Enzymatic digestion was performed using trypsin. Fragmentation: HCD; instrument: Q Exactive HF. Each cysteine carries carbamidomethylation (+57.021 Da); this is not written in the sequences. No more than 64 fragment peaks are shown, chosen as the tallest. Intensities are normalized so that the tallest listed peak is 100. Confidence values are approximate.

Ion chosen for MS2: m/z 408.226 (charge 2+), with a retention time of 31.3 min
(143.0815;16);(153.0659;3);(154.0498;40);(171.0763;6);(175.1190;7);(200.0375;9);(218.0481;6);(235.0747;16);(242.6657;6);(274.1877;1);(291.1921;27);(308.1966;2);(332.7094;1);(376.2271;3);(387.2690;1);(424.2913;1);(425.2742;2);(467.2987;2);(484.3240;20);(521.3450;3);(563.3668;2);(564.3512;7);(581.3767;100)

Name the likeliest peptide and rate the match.
SM[Oxidation]PPIVR (confidence 0.99)

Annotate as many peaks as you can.
175.12 y_1, 274.19 y_2, 387.27 y_3, 484.32 y_4, 242.67 y_4++, 581.38 y_5, 291.19 y_5++, 235.07 b_2, 467.30 y_4-NH3, 564.35 y_5-NH3, 171.08 b_2-CH4SO, 376.23 prec-CH4SO++, 308.20 internal PPI

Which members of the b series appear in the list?
b2.

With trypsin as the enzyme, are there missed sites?
Missed sites: 0.